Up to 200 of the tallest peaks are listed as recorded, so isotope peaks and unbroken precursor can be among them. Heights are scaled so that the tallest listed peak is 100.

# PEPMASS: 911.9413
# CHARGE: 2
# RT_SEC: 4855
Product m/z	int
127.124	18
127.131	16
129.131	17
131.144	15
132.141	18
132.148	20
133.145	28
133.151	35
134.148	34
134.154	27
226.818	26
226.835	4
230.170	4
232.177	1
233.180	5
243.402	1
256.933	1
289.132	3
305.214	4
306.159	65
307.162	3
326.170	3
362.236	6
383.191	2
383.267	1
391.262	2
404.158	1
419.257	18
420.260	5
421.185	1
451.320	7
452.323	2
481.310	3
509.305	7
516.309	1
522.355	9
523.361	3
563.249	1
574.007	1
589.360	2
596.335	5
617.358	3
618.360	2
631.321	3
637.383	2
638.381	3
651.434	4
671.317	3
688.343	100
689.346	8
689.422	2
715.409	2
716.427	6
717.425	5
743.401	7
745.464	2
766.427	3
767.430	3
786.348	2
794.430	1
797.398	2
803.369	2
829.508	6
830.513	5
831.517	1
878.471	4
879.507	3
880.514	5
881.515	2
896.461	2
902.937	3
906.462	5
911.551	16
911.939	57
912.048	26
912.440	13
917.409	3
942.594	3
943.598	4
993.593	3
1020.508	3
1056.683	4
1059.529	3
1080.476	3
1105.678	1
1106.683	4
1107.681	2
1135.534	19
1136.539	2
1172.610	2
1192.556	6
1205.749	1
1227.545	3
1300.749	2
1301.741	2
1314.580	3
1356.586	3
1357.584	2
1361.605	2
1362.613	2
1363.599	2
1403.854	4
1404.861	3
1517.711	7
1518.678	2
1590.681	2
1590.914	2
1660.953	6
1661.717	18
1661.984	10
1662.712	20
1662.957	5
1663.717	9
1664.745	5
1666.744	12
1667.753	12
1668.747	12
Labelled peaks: y6 at 688.343 | y2 at 306.159 | p(2+) at 911.939 | reporter at 133.151 | reporter at 134.148 | reporter at 133.145 | reporter at 134.154 | reporter at 132.148 | b7 at 1135.534 | reporter at 127.124 | reporter at 132.141 | reporter at 129.131 | reporter at 127.131 | reporter at 131.144 | p(2+) isotope at 912.440 | y6 isotope at 689.346 | b11 at 1517.711 | b2 at 509.305 | b4 at 743.401 | b8 at 1192.556 | b1 at 362.236 | b5 at 906.462 | b3 at 596.335 | tag ion at 305.214 | a5 at 878.471 | b6 at 1020.508 | y9 at 1080.476 | y6-NH3 at 671.317 | y11 at 1314.580 | y5 at 631.321 | int. PLD at 326.170 | y10 at 1227.545 | y8 at 917.409 | a2 at 481.310 | y2-NH3 at 289.132 | y2 isotope at 307.162 | p-H2O(2+) at 902.937 | a4 at 715.409 | int. DGPL at 383.191 | y7 at 803.369 | b7 isotope at 1136.539 | y7-NH3 at 786.348 | y3 at 421.185 | y3-NH3 at 404.158
Leading candidate: (+304.21)-GFSFYNDGPLDMR
Assignment confidence: 0.99
Could also be: nothing close
Modified residues: a TMTpro tag on the N-terminus
Elemental formula: C76[13C]7H120N18[15N]2O24S
Theoretical neutral mass: 1821.8681 Da
Mass error: -0.0 ppm
Explained intensity: 62%
Cleavages seen: 10 of 12
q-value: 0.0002
Protein match: Ribosomal RNA small subunit methyltransferase H (rsmH, P62469)
Organism: Bdellovibrio bacteriovorus

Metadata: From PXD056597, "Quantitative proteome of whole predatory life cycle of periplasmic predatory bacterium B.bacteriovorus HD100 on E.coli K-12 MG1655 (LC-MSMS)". The material is from Bdellovibrio bacteriovorus HD100. Proteolysis was carried out with trypsin. MS instrument: Orbitrap Fusion Lumos.